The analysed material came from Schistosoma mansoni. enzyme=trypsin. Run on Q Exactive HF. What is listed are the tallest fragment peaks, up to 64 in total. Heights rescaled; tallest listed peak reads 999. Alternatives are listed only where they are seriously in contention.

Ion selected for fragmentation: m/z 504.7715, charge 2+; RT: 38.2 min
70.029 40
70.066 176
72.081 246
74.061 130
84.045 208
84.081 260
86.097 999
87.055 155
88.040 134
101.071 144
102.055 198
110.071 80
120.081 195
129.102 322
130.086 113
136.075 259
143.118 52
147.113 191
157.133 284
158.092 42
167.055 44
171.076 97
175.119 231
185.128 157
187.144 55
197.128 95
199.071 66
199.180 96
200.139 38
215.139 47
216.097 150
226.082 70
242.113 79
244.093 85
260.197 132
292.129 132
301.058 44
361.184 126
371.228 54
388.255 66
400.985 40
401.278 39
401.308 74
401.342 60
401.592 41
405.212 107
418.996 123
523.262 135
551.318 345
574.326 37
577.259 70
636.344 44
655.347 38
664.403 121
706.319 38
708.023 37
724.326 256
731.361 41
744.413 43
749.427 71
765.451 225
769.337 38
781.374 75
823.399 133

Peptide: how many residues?
8 residues in total.

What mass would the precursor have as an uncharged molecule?
The neutral mass is 1007.528 Da, from (m/z − 1.00728) × 2.

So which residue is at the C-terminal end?
Lysine, K.

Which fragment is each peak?
imm T = 74.061; imm E-H2O = 84.045; imm K-NH3 = 84.081; imm L/I = 86.097; a1 = 87.055; imm Q = 101.071; imm E = 102.055; y1-H2O = 129.102; y1-NH3 = 130.086; imm Y = 136.075; y1 = 147.113; a2 = 216.097; b2-H2O = 226.082; b2 = 244.093; y2 = 260.197; y3-NH3 = 371.228; y3 = 388.255; LYQ internal = 405.212; y4 = 551.318; y5 = 664.403; y6 = 765.451

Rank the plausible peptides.
NETLYQLK - 99%